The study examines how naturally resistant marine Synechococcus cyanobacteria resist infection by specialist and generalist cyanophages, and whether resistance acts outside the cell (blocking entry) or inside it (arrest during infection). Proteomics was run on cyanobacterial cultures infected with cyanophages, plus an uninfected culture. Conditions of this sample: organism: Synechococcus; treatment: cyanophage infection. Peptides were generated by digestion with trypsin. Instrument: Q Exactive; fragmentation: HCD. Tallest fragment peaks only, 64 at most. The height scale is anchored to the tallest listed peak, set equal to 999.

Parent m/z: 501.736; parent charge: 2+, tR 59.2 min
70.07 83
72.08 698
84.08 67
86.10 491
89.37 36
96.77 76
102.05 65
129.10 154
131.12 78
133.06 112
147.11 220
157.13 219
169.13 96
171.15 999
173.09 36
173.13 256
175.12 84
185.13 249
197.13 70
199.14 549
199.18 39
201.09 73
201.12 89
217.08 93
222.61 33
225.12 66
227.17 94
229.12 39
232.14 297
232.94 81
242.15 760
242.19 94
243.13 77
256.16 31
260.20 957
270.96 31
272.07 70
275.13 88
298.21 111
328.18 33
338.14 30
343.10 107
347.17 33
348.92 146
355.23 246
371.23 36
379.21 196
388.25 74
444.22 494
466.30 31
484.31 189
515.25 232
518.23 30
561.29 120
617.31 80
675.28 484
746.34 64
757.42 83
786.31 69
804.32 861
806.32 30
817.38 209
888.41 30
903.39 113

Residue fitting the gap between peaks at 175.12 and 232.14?
Spacing 57.02 -> glycine (G), residue mass 57.02.

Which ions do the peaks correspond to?
175.12 y1 +R; 232.14 y2 +G; 347.17 y3 +D; 444.22 y4 +P; 222.61 y4^2; 515.25 y5 +A; 675.28 y6 +C[Carbamidomethyl]; 338.14 y6^2; 804.32 y7 +E; 903.39 y8 +V; 199.14 b2 +VV; 328.18 b3 +E; 171.15 a2; 201.12 VE-CO internal; 229.12 VE internal; 70.07 imm P; 72.08 imm V; 102.05 imm E

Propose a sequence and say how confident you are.
VVEC[Carbamidomethyl]APDGR - very strong
Probable co-eluting peptide: LAAEVNNDR, charge 2, m/z 501.25; its peaks: 185.13 b2; 256.16 b3; 518.23 y4; 746.34 y6; 888.41 y8